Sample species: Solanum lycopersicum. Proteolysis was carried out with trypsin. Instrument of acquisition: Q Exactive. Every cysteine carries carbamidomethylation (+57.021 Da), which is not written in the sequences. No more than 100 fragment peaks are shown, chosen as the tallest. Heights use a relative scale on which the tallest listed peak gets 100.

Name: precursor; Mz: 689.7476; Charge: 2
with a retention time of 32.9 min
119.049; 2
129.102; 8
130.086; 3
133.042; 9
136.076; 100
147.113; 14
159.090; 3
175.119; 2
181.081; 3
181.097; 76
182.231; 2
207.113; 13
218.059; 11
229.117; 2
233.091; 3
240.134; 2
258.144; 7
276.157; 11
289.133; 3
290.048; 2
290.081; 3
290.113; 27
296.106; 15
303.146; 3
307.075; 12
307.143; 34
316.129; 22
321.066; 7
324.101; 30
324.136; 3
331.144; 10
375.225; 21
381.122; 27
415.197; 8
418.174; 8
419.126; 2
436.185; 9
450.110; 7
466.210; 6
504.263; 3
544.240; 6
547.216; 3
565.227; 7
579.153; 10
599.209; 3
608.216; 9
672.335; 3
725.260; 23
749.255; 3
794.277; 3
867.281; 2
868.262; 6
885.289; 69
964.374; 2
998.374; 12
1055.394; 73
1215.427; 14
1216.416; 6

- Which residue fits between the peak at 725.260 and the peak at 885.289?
  The distance between the peaks is 160.029, which fits the residue mass of cysteine (C) with carbamidomethylation, 160.031.

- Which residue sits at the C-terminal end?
  K, that is, lysine.

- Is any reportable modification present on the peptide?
  Nope.

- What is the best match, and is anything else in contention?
  YCGICCEECK 0.99

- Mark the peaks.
  147.113 is y1; 307.143 is y2; 436.185 is y3; 565.227 is y4; 725.260 is y5; 885.289 is y6; 998.374 is y7; 1055.394 is y8; 1215.427 is y9; 608.216 is y9^2+; 324.101 is b2; 381.122 is b3; 129.102 is y1-H2O; 130.086 is y1-NH3; 289.133 is y2-H2O; 418.174 is y3-H2O; 547.216 is y4-H2O; 867.281 is y6-H2O; 868.262 is y6-NH3; 599.209 is y9-H2O^2+; 296.106 is a2; 218.059 is internal CG; 290.081 is internal CE; 321.066 is internal CC; 331.144 is internal CGI; 419.126 is internal CEE; 450.110 is internal CCE; 579.153 is internal CCEE; 133.042 is Imm-C(cam); 136.076 is Imm-Y

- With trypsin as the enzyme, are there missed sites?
  No.

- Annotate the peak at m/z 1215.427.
  m/z 1215.427 is y9: the last 9 residues (CGICCEECK), charge 1+.

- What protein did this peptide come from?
  Snakin-1 (SN1, U3GLC4), residues 50 to 59; the same sequence is also encoded elsewhere (other genes: 1).

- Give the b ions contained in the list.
  b2 and b3.